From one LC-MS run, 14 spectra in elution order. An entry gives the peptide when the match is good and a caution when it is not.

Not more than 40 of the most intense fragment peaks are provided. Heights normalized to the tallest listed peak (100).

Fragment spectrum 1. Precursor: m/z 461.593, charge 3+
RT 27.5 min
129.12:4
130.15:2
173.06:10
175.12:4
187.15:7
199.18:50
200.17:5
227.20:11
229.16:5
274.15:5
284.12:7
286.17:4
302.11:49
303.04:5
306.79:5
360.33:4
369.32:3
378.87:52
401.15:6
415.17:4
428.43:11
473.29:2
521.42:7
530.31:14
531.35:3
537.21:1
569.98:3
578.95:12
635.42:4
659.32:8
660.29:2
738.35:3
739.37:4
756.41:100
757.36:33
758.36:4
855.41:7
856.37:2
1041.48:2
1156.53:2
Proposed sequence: IIN[+0.9840]GEVPEGLKGR - highly likely, 90%
Mods: deamidation on N3 | Matched intensity: 71% | Neutral mass: 1381.757 Da | Stretches of unproven order: G4-E5, K11-G12
Labelled peaks:
756.41 y7
378.87 y7(2+)
199.18 a2
757.36 y7 isotope
530.31 y5
578.95 y11(2+)
428.43 y8(2+)
227.20 b2
659.32 y6
521.42 y10(2+)
855.41 y8
360.33 y3
175.12 y1
635.42 y12(2+)
739.37 y7-NH3
531.35 y5 isotope
856.37 y8 isotope
1041.48 y10
473.29 y4
660.29 y6 isotope
1156.53 y11

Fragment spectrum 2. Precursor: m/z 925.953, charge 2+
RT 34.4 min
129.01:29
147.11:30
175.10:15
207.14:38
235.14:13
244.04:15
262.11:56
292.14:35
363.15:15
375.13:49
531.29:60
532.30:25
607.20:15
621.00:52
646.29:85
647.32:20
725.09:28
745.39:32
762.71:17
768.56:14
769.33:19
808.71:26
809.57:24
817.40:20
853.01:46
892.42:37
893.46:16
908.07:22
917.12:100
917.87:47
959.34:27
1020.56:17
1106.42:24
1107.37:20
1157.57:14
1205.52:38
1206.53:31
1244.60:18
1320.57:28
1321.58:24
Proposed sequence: SFGAEDSHKFVN[+0.9840]GVLDK - almost certain, 98%
Mods: deamidation on N12 | Matched intensity: 81% | Neutral mass: 1849.891 Da | Stretches of unproven order: S1-F2, E5-D6, G13-V14
Labelled peaks:
917.12 precursor-H2O(2+)
646.29 y6
531.29 y5
262.11 y2
375.13 y3
917.87 precursor-NH3(2+)
853.01 b16(2+)
207.14 a2
1205.52 b11
892.42 y8
292.14 b3
745.39 y7
1206.53 b11 isotope
147.11 y1
129.01 y1-H2O
1320.57 b12
959.34 b9
532.30 y5 isotope
1106.42 b10
1321.58 b12 isotope
647.32 y6 isotope
1107.37 b10 isotope
1244.60 y11
1020.56 y9
893.46 y8 isotope
363.15 b4
607.20 b6
244.04 y2-H2O
1157.57 y10
235.14 b2

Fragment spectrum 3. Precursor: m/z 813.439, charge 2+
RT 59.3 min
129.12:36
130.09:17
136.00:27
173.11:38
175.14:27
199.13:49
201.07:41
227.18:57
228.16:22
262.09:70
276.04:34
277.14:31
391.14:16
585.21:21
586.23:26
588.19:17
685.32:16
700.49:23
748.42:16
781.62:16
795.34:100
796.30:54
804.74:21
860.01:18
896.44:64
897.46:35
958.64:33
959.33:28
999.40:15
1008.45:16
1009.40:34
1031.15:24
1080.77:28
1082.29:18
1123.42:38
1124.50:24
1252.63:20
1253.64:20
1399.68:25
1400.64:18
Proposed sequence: ILFENLTPLHAN[+0.9840]SR - almost certain, 98%
Mods: deamidation on N12 | Matched intensity: 54% | Neutral mass: 1624.863 Da | Stretches of unproven order: P8-L9, H10-N12
Labelled peaks:
795.34 y7
262.09 y2
896.44 y8
227.18 b2
796.30 y7 isotope
199.13 a2
1123.42 y10
897.46 y8 isotope
1009.40 y9
175.14 y1
1399.68 y12
1124.50 y10 isotope
700.49 y12(2+)
585.21 y5
1252.63 y11
1400.64 y12 isotope

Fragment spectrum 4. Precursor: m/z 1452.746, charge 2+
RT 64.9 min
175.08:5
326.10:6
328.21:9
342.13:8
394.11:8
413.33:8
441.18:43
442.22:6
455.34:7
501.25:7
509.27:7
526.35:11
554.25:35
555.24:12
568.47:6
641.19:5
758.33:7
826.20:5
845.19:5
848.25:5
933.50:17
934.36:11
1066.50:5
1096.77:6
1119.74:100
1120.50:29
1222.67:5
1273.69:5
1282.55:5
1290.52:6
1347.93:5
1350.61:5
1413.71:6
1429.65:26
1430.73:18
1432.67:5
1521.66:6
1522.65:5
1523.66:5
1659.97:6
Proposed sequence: ILDVLIPPAKNNWGQTEQQ[+0.9840]QEPSAAR - less likely, 30% or ILDVLIPPAKNNWGQTEQ[+0.9840]QQEPSAAR - less likely, 25% or ILDVLIPPAKN[+0.9840]NWGQTEQQQEPSAAR - less likely, 10% or ILDVLIPPAKNNWGQ[+0.9840]TEQQQEPSAAR - less likely, 5%
Positional isomers that this scan does not fully resolve.
Neutral mass: 2903.477 Da
Labelled peaks, taking the likeliest candidate:
1119.74 y20(2+)
441.18 b4
554.25 b5
555.24 b5 isotope
526.35 a5
342.13 b3
413.33 a4
501.25 y5
758.33 y7
442.22 b4 isotope
1659.97 b15
1413.71 y13-NH3
175.08 y1

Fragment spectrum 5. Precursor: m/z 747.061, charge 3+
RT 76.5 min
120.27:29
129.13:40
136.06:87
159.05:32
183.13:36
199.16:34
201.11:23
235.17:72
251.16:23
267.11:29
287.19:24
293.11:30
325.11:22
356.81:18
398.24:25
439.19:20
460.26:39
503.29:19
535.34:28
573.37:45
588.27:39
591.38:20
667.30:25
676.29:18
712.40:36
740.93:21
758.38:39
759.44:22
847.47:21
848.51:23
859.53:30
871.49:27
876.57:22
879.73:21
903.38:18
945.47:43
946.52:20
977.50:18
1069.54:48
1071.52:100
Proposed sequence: YEPIPVQNVEPTLGIGAPTDK at M+1 - highly likely, 90%
Mods: none | Matched intensity: 33% | Neutral mass: 2238.161 Da (M+1 peak) | Stretches of unproven order: Y1-E2, P3-I4, P5-E10, P11-T12, G14-I15, G16-A17, P18-K21
Labelled peaks:
136.06 imm Y
1069.54 y11
129.13 y1-H2O
588.27 y6
758.38 y8
460.26 y4
293.11 b2
535.34 y11(2+)
871.49 y9
759.44 y8 isotope
503.29 b4

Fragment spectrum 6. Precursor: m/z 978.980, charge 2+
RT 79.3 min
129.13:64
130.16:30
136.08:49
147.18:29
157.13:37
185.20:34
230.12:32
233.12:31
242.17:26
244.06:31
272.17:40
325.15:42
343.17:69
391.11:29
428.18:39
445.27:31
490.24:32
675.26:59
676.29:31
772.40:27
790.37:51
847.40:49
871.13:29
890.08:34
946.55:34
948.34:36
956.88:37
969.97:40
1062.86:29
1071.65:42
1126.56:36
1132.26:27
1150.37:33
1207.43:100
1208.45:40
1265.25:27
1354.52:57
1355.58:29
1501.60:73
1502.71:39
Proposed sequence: AITGIFFGSDTGN[+0.9840]TENIAK - highly likely, 95%
Mods: deamidation on N13 | Matched intensity: 66% | Neutral mass: 1955.945 Da | Stretches of unproven order: A1-I2, T3-G4, S9-D10, T14-E15, N16-A18
Labelled peaks:
1207.43 y12
1501.60 y14
343.17 b4
129.13 y1-H2O
675.26 y6
1354.52 y13
790.37 y7
847.40 y8
325.15 b4-H2O
969.97 precursor-H2O(2+)
1208.45 y12 isotope
1502.71 y14 isotope
428.18 a5 or y4-NH3
157.13 a2
948.34 y9
185.20 b2
1150.37 y11
445.27 y4
676.29 y6 isotope
147.18 y1
1355.58 y13 isotope
1265.25 b13-NH3
1132.26 y11-H2O
772.40 y7-H2O

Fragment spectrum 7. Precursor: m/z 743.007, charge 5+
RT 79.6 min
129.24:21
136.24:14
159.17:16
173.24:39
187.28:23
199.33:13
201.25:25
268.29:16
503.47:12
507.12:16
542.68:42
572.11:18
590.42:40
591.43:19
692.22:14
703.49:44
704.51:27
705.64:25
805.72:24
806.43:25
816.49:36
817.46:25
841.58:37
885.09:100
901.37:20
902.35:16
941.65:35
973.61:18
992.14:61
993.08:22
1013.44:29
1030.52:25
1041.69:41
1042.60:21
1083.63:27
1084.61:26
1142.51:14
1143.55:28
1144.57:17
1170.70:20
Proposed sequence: SLFK[+42.0106]LQTLGLTQGTVVTISAEGEDEQKAVEHLVK - less likely, 30%
Neutral mass: 3709.999 Da
Labelled peaks:
885.09 y16(2+)
992.14 y18(2+)
1041.69 y19(2+)
173.24 a2
841.58 y15(2+)
941.65 y17(2+)
1013.44 b9-NH3
1143.55 b10
201.25 b2
1030.52 b9
973.61 b8
1144.57 b10 isotope

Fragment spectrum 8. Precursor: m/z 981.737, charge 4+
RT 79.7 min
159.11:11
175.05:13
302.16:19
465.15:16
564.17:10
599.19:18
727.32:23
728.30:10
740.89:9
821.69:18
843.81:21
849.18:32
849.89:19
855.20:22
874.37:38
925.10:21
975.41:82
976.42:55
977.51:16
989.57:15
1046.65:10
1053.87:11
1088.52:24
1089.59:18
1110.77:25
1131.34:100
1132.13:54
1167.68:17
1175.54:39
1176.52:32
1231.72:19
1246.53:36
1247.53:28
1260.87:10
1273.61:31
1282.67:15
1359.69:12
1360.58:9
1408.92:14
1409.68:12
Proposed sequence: WSDGLHQAVEAKEGVQIQNENQTLASITFQNYFR at M+2 - more likely than not, 70% or WSDGLHQAVEAKEGVEIQNENQTLASITFQNYFR at M+1 - less likely, 10%
More than one sequence is compatible with the scan.
Neutral mass: 3922.919 Da (M+2 peak)
Labelled peaks, taking the likeliest candidate:
975.41 y7
976.42 y7 isotope
1175.54 y9
874.37 y6
1246.53 y10
1176.52 y9 isotope
1247.53 y10 isotope
1110.77 b20(2+)
1088.52 y8
727.32 y5
855.20 b23(3+)
925.10 b17(2+)
1231.72 b22(2+)
821.69 b22(3+)
599.19 y4
1089.59 y8 isotope
1167.68 b21(2+)
1408.92 b26-H2O(2+)
175.05 y1
1359.69 y11
159.11 imm W
728.30 y5 isotope
1360.58 y11 isotope
740.89 b20(3+)

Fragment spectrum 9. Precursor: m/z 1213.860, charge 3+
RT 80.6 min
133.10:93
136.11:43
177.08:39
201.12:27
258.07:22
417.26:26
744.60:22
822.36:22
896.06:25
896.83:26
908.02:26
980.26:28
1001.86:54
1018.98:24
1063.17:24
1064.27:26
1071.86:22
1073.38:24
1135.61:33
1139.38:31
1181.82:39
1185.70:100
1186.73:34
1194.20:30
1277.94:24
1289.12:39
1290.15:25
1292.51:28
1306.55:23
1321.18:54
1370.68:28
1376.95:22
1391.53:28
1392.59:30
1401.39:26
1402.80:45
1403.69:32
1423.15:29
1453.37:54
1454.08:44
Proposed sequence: EAYAADITYGTNNEYGFDYLRDNM[+15.9949]AFSPEER at M+1 - about even, 60%
Neutral mass: 3638.558 Da (M+1 peak)
Labelled peaks:
1453.37 y24(2+)
1321.18 y22(2+)
1402.80 y23(2+) or b24(2+)
136.11 imm Y
1292.51 y21(2+)
201.12 b2
417.26 b4-H2O
822.36 y13(2+) or y20-H2O(3+)

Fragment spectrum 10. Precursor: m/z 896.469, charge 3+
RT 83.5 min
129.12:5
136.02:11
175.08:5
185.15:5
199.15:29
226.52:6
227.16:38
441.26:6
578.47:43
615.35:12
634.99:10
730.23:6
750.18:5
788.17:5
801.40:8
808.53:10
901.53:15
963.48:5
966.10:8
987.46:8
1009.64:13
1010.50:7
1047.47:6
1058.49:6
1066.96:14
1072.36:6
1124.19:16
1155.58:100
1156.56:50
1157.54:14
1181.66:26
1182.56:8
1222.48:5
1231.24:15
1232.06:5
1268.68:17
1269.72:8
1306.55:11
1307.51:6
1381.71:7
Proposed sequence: LLVDNN[+0.9840]SEGEYAIIPASVADKIAQR - more likely than not, 75% or LLVDN[+0.9840]NSEGEYAIIPASVADKIAQR - less likely, 20%
Positional isomers that this scan does not fully resolve.
Neutral mass: 2686.385 Da
Labelled peaks, taking the likeliest candidate:
1155.58 y11
1156.56 y11 isotope
578.47 y11(2+)
227.16 b2
199.15 a2
1181.66 y22(2+)
1268.68 y12
1124.19 y21(2+)
1231.24 y23(2+)
901.53 y17(2+)
1066.96 y20(2+)
1009.64 y19(2+)
615.35 y5
136.02 imm Y
1306.55 b12
634.99 y12(2+)
808.53 y15(2+)
801.40 y7
1269.72 y12 isotope
966.10 y18(2+)
987.46 y9
1381.71 y13
1072.36 b10
1307.51 b12 isotope
730.23 y6
441.26 b4
788.17 y22(3+)
175.08 y1

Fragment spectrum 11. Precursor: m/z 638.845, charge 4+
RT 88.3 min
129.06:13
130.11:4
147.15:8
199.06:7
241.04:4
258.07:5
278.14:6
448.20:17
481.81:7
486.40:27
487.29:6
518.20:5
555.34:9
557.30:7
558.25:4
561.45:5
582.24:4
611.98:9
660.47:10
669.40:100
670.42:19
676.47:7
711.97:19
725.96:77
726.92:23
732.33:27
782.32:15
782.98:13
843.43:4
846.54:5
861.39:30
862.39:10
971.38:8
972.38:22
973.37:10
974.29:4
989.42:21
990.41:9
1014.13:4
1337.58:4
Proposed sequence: KYTN[+0.9840]RGLQFLDLIQEGNIGLMK - about even, 60% or KYTNRGLQ[+0.9840]FLDLIQEGNIGLMK - less likely, 30%
Positional isomers that this scan does not fully resolve.
Neutral mass: 2551.351 Da
Labelled peaks, taking the likeliest candidate:
669.40 b11(2+)
725.96 b12(2+)
861.39 y8
732.33 y7
972.38 y9-NH3
989.42 y9
448.20 y4
782.32 b13(2+)
129.06 y1-H2O
862.39 y8 isotope
660.47 b11-H2O(2+)
973.37 y9-NH3 isotope
611.98 b10(2+)
555.34 b9(2+)
990.41 y9 isotope
971.38 y9-H2O
147.15 y1
481.81 b8(2+)
278.14 y2
561.45 y5
846.54 b14(2+)
843.43 y8-H2O
1014.13 y18-H2O(2+)
1337.58 b11

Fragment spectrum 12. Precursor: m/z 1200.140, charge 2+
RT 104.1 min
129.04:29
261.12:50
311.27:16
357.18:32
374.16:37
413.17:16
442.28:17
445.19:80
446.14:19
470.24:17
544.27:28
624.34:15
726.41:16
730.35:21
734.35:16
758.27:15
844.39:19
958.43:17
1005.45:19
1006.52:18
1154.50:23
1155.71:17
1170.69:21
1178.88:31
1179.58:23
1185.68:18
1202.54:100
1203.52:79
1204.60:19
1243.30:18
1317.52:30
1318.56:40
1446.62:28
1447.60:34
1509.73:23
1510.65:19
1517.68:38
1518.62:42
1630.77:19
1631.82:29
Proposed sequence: ISLGVK[+43.0058]QLAEDPFNNWVALNK - highly likely, 90%
Mods: carbamylation on K6 | Matched intensity: 65% | Neutral mass: 2398.265 Da | Stretches of unproven order: I1-V5, K6-Q7, P12-F13, N20-K21
Labelled peaks:
1202.54 y10
445.19 y4
1203.52 y10 isotope
261.12 y2
1518.62 y13 isotope
1517.68 y13
374.16 y3
357.18 y3-NH3
1317.52 y11
129.04 y1-H2O
544.27 y5
1446.62 y12
1179.58 b11-H2O
730.35 y6
1630.77 y14
446.14 y4 isotope
844.39 y7
442.28 a5
958.43 y8
470.24 b5
624.34 b6-NH3

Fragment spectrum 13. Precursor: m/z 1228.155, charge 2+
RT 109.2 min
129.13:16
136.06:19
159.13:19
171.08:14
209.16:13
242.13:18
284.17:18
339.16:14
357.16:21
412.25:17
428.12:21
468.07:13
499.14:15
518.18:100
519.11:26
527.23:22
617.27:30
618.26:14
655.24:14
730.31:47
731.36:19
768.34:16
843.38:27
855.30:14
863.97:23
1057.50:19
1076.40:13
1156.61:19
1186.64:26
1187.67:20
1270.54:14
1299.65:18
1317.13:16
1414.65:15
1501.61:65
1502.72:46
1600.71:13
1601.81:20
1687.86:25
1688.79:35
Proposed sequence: unknown
Neutral mass: 2454.295 Da

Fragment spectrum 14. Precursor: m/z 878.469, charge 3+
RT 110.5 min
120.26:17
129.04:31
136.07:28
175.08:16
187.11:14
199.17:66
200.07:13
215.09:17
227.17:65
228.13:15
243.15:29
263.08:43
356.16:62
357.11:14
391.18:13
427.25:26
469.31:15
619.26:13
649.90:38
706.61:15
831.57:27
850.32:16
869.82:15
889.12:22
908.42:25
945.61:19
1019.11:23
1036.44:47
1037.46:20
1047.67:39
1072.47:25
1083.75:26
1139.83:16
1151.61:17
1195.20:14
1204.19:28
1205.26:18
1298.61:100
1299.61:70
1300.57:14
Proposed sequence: ILELAGFLDSYIPEPERAIDKPF - almost certain, 99%
Mods: none | Matched intensity: 67% | Neutral mass: 2632.385 Da | Termini: one end was not made by the enzyme | Stretches of unproven order: S10-Y11, P13-E14, P15-A18, I19-D20, P22-F23
Labelled peaks:
1298.61 y11
1299.61 y11 isotope
199.17 a2
227.17 b2
356.16 b3
263.08 y2
1047.67 y18(2+)
649.90 y11(2+)
1204.19 y21(2+)
136.07 imm Y
831.57 y14(2+)
1072.47 y9
1019.11 y17(2+)
889.12 y15(2+)
945.61 y16(2+)
1139.83 y20(2+)
706.61 y12(2+)
469.31 b4
357.11 b3 isotope
1195.20 y21-H2O(2+)
391.18 y3
619.26 y5

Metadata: Protease: trypsin. Spectra from Orbitrap Fusion, fragmentation method HCD. Fragment m/z values are accurate only to about 0.5.